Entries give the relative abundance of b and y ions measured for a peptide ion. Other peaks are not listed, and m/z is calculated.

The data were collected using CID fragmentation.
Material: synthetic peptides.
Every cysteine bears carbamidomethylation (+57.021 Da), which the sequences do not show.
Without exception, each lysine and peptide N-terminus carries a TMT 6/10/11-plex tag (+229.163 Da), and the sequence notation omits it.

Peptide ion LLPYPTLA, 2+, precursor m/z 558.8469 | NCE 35
<peaks>
> 203.139 6 = y2
> 401.239 66 = y4
> 456.338 13 = b2
> 661.356 11 = y6
> 716.454 100 = b4
> 914.555 30 = b6
</peaks>

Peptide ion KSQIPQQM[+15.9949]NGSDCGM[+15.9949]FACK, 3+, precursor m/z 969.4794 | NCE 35
<peaks>
> 376.276 1 = y1
> 401.763 2 = b3^2+
> 458.305 3 = b4^2+
> 536.306 4 = y2
> 570.861 2 = b6^2+
> 587.428 1 = b1
> 607.344 3 = y3
> 634.890 3 = b7^2+
> 708.408 2 = b8^2+
> 754.412 3 = y4
> 765.429 3 = b9^2+
> 793.940 2 = b10^2+
> 802.519 4 = b3
> 837.456 4 = b11^2+
> 894.969 8 = b12^2+
> 915.603 18 = b4
> 947.891 100 = y14^2+
> 958.469 1 = y6
> 996.418 6 = y15^2+
> 1118.499 7 = y7
> 1140.714 2 = b6
> 1150.547 2 = b16^2+
> 1186.066 2 = b17^2+
> 1233.526 2 = y8
> 1268.773 1 = b7
> 1377.580 1 = y10
> 1491.623 1 = y11
</peaks>

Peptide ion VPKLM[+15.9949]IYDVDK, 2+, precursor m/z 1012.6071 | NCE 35
<peaks>
> 329.239 13 = b1
> 376.276 53 = y1
> 426.291 1 = b2
> 491.303 6 = y2
> 590.371 43 = y3
> 660.412 1 = b7^2+
> 705.398 6 = y4
> 717.925 6 = b8^2+
> 767.459 2 = b9^2+
> 783.549 6 = b3
> 824.973 12 = b10^2+
> 848.491 100 = y10^2+
> 868.461 12 = y5
> 896.633 9 = b4
> 1043.669 4 = b5
> 1128.581 5 = y7
> 1156.753 4 = b6
> 1241.665 5 = y8
> 1319.816 4 = b7
> 1434.843 29 = b8
> 1533.911 5 = b9
> 1648.938 46 = b10
> 1695.976 40 = y10
</peaks>

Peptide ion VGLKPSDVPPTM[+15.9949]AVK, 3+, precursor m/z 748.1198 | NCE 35
<peaks>
> 329.239 2 = b1
> 376.276 7 = y1
> 386.260 1 = b2
> 428.805 11 = b4^2+
> 446.262 2 = y6^2+
> 475.344 5 = y2
> 494.789 58 = y7^2+
> 499.344 1 = b3
> 520.847 2 = b6^2+
> 544.323 2 = y8^2+
> 546.381 6 = y3
> 578.361 100 = b7^2+
> 627.895 50 = b8^2+
> 676.421 17 = b9^2+
> 693.417 2 = y4
> 693.879 6 = y11^2+
> 724.948 2 = b10^2+
> 775.471 4 = b11^2+
> 794.464 2 = y5
> 848.989 3 = b12^2+
> 856.602 3 = b4
> 872.508 2 = y12^2+
> 884.508 3 = b13^2+
> 891.517 7 = y6
> 934.042 3 = b14^2+
> 957.560 4 = y14^2+
> 988.570 21 = y7
> 1087.638 18 = y8
> 1155.714 7 = b7
> 1254.782 26 = b8
> 1386.750 3 = y11
</peaks>

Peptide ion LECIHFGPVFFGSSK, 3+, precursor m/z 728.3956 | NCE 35
<peaks>
> 343.254 3 = b1
> 376.276 11 = y1
> 377.718 2 = y5^2+
> 441.739 37 = b5^2+
> 451.253 2 = y6^2+
> 463.308 17 = y2
> 472.297 5 = b2
> 515.273 28 = b6^2+
> 543.784 42 = b7^2+
> 549.313 14 = y8^2+
> 550.340 26 = y3
> 577.824 7 = y9^2+
> 592.310 11 = b8^2+
> 607.361 95 = y4
> 632.328 21 = b3
> 641.844 100 = b9^2+
> 651.358 18 = y10^2+
> 715.379 47 = b10^2+
> 719.888 3 = y11^2+
> 745.412 44 = b4
> 754.430 78 = y5
> 776.430 14 = y12^2+
> 788.913 62 = b11^2+
> 817.424 25 = b12^2+
> 856.445 5 = y13^2+
> 860.940 10 = b13^2+
> 882.471 52 = b5
> 901.498 71 = y6
> 904.456 6 = b14^2+
> 920.966 3 = y14^2+
> 1000.567 5 = y7
> 1029.539 16 = b6
> 1086.560 15 = b7
> 1097.619 25 = y8
> 1154.641 31 = y9
> 1301.709 8 = y10
</peaks>

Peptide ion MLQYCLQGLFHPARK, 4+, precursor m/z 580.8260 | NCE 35
<peaks>
> 350.737 9 = y4^2+
> 361.211 3 = b1
> 366.564 1 = y7^3+
> 376.276 6 = y1
> 385.571 4 = y8^3+
> 419.266 14 = y5^2+
> 428.258 6 = y9^3+
> 465.952 11 = y10^3+
> 474.295 19 = b2
> 492.801 21 = y6^2+
> 532.377 13 = y2
> 549.343 11 = y7^2+
> 573.650 2 = y12^3+
> 602.353 30 = b3
> 603.414 10 = y3
> 616.336 1 = y13^3+
> 641.883 100 = y9^2+
> 649.009 1 = b14^3+
> 698.425 61 = y10^2+
> 700.467 8 = y4
> 765.417 18 = b4
> 778.440 17 = y11^2+
> 810.915 2 = b11^2+
> 837.526 1 = y5
> 859.972 7 = y12^2+
> 925.447 18 = b5
> 1038.531 6 = b6
</peaks>

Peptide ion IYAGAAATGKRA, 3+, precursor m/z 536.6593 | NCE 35
<peaks>
> 330.721 2 = y4^2+
> 343.254 16 = b1
> 381.245 3 = y5^2+
> 416.764 5 = y6^2+
> 452.282 6 = y7^2+
> 487.801 3 = y8^2+
> 516.312 21 = y9^2+
> 551.830 15 = y10^2+
> 577.355 3 = b3
> 633.362 100 = y11^2+
> 634.376 35 = b4
> 660.435 5 = y4
> 681.911 10 = b10^2+
> 705.413 27 = b5
> 761.483 5 = y5
> 776.450 16 = b6
> 832.520 5 = y6
> 847.488 6 = b7
> 903.557 3 = y7
> 948.535 2 = b8
> 1031.616 3 = y9
</peaks>

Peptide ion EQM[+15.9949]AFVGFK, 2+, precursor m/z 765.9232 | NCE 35
<peaks>
> 359.213 27 = b1
> 376.276 31 = y1
> 487.271 30 = b2
> 523.344 18 = y2
> 580.366 100 = y3
> 586.820 2 = y8^2+
> 634.307 11 = b3
> 679.434 40 = y4
> 705.344 17 = b4
> 826.502 35 = y5
> 852.412 23 = b5
> 897.540 34 = y6
> 951.481 41 = b6
> 1008.502 10 = b7
> 1044.575 9 = y7
> 1155.571 19 = b8
> 1172.634 11 = y8
</peaks>